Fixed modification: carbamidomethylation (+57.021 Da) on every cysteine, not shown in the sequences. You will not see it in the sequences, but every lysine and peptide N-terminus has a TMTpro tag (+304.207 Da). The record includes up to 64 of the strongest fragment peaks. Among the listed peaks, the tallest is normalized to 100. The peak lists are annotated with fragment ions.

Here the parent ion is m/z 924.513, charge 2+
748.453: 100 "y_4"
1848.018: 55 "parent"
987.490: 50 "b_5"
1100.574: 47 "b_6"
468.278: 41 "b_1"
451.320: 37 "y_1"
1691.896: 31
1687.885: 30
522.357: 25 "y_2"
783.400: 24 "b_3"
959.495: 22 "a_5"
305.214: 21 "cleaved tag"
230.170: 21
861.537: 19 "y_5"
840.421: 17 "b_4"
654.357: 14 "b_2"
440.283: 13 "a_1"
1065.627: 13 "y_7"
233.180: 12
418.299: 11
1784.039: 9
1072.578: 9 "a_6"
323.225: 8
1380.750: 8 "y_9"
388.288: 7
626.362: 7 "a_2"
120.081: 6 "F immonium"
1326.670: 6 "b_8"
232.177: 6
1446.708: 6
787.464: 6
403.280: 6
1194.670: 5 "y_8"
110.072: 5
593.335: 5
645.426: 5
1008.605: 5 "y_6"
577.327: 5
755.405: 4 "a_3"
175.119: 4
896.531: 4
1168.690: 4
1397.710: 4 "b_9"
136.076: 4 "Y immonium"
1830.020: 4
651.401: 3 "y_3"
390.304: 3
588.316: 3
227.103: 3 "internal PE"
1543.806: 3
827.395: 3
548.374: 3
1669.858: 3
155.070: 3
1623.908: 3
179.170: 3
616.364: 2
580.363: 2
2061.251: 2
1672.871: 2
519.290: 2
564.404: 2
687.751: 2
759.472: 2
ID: YWEGFLPEAK, probability 0.99
Modified residues: only the fixed ones
Theoretical neutral mass: 1847.0115 Da
Share of listed intensity explained: 71%
Protein match: Sorting nexin-1 (SNX1, A0A9F3W1P6)
Residues: 462-471
Species: Python bivittatus
Measured neutral mass: 1847.011 Da

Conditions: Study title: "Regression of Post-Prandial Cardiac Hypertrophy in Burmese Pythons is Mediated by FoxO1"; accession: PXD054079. Derived from Python bivittatus. Sample conditions: material: heart ventricle tissue; mixed: pooled feeding timepoints (TMT multiplex). Proteolytic enzyme: trypsin. Spectra were acquired on Q Exactive HF-X. Peaks come from MaxQuant's processed lists, in which most multiply charged fragments are given as 1+.